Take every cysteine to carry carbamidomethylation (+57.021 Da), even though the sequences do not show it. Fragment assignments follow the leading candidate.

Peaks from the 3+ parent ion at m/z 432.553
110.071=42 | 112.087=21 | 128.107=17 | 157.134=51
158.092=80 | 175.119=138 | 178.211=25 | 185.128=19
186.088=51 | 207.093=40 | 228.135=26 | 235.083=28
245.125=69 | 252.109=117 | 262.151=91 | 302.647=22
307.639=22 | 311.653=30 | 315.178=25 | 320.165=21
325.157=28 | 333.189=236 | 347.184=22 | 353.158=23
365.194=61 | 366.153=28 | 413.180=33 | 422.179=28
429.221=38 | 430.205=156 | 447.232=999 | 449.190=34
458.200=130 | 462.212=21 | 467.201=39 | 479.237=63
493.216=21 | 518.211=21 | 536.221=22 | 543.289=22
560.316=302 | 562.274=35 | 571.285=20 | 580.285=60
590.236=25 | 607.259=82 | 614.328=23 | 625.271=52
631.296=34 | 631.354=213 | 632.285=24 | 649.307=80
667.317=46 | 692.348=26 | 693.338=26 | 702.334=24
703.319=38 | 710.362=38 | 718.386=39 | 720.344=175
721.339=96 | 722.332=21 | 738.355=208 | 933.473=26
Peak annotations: y1 +R = 175.119, y2 +S = 262.151, y3 +A = 333.189, y4 +N = 447.232, y5 +I = 560.316, y1-NH3 = 158.092, y2-NH3 = 245.125, y3-H2O = 315.178, y4-H2O = 429.221, y4-NH3 = 430.205, y5-NH3 = 543.289, b4-H2O = 590.236, internal-NA = 186.088, internal-IN = 228.135, imm R-NH3 = 112.087
Best candidate: [Acetyl]-S[Phospho]RLEKINASR [almost certain]
Modified residues: acetylation on the N-terminus and phosphorylation on S1 | Calculated monoisotopic mass: 1294.6395 Da | Intensity explained: 49% | Bonds covered: 5 of 9 | Measured neutral mass: 1294.637 Da

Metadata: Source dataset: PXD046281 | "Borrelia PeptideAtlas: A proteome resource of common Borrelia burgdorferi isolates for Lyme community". Sample: Borreliella burgdorferi. Recorded for this sample: run type: fraction series; strain: B31-5A4; extract: total proteome, high pH reversed-phase fractionation; fraction: fraction 3.